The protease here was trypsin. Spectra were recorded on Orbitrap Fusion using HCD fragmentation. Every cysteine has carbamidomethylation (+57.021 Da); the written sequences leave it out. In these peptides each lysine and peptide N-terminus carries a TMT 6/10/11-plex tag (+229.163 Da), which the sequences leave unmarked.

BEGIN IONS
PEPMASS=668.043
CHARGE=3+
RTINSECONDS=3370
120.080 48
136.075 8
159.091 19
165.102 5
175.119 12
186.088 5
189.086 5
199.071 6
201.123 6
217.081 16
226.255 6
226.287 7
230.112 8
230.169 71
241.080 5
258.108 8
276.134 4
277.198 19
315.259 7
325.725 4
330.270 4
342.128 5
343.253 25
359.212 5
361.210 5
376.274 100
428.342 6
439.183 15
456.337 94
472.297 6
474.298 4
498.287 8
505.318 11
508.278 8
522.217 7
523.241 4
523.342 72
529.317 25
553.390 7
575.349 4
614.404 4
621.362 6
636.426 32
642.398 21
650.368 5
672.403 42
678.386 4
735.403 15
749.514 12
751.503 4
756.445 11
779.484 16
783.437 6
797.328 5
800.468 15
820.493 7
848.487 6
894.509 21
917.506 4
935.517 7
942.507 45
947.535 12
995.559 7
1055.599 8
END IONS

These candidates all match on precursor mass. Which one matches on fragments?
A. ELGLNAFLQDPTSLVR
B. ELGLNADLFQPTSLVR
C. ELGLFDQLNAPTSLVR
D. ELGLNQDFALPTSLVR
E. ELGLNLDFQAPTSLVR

Result: B, ELGLNADLFQPTSLVR.

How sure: very strong, 99%
Labelled peaks: 175.119 -> y1+; 474.298 -> y4+; 575.349 -> y5+; 672.403 -> y6+; 800.468 -> y7+; 947.535 -> y8+; 359.212 -> b1+; 472.297 -> b2+; 529.317 -> b3+; 642.398 -> b4+; 756.445 -> b5+; 942.507 -> b7+; 1055.599 -> b8+; 783.437 -> y7-NH3+; 614.404 -> a4+; 120.080 -> immonium F; 230.169 -> intact tag